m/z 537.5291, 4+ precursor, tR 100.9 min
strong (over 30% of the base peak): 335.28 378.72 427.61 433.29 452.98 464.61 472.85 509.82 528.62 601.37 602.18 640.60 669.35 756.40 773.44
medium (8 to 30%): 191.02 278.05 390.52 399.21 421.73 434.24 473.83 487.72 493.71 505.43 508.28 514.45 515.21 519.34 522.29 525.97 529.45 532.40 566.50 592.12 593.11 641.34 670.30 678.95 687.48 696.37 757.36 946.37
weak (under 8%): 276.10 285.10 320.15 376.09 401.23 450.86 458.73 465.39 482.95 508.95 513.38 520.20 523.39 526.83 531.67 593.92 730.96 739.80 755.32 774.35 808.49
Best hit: (tmt)-EYFSW(kyn)EGAFQHVGK(tmt)
Estimated probability: 90%
Not ruled out: none found
Molecular formula: C95[13C]8H145N21[15N]2O27
Calculated monoisotopic mass: 2146.0889 Da
Precursor error: -0.8 ppm
Intensity explained: 44%
Bond coverage: 10 of 13
Organism: Homo sapiens
Neutral mass: 2146.087 Da
Residues whose order the peaks leave open: E1-Y2, E6-G7, Q10-H11
Annotated peaks: 601.37 [y9 2+]; 756.40 [b4]; 472.85 [y6 2+]; 669.35 [y4 or b3]; 433.29 [y2]; 464.61 [y10 3+]; 335.28 [y4 2+ or b3 2+]; 508.28 [y7 2+]; 399.21 [y5 2+]; 641.34 [a3]; 757.36 [b4 iso1]; 696.37 [y10 2+]; 532.40 [y3]; 687.48 [y10-H2O 2+]; 522.29 [b2]; 946.37 [b5]; 493.71 [y11 3+]; 434.24 [y2 iso1]; 514.45 [y3-H2O]; 376.09 [y1]; 808.49 [b11 2+]

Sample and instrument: Origin (species): Homo sapiens. Sample conditions: fraction: 18. Cleavage enzyme: trypsin. Fragmentation was carried out by CID, with Orbitrap Fusion Lumos as the instrument. Fragment tolerance: 0.5 m/z.